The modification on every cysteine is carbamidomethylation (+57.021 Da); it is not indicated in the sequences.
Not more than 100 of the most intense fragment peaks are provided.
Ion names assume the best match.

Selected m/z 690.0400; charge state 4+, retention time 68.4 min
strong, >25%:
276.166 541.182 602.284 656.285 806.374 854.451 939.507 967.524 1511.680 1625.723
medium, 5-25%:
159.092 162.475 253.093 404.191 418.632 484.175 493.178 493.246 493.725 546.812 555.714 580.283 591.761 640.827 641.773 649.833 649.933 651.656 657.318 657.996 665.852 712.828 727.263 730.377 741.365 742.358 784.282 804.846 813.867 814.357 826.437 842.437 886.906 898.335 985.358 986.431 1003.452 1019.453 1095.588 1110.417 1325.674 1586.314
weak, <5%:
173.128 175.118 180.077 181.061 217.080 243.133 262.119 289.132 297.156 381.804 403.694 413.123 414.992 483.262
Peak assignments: 175.118 [y1]; 276.166 [y2]; 602.284 [y5]; 730.377 [y6]; 1019.453 [y8]; 591.761 [y9++]; 656.285 [y10++]; 712.828 [y11++]; 1511.680 [y12]; 1625.723 [y13]; 886.906 [y14++]; 253.093 [b2]; 413.123 [b3]; 541.182 [b4]; 727.263 [b5]; 784.282 [b6]; 898.335 [b7]; 985.358 [b8]; 493.178 [b8++]; 804.846 [y13-NH3++]; 484.175 [b8-H2O++]; 159.092 [Imm-W]
Potential peptides: {"DHCQWGNSFNSIEYECKPNDTR": "99%"}
Chemical formula: C115H165N35O41S2
Precursor mass error: -1.3 ppm
Backbone bonds with an ion: 17 of 21
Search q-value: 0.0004
Neutral mass: 2756.131 Da
Order taken from the database: D1-H2, E15-C16, P18-D20

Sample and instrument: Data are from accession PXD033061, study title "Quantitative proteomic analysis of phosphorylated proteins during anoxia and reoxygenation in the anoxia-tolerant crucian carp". The sample is from Carassius carassius. The sample: material: brain; extract: phosphopeptides (TiO2 enrichment). The enzyme used for digestion was trypsin. Acquisition was done on Q Exactive.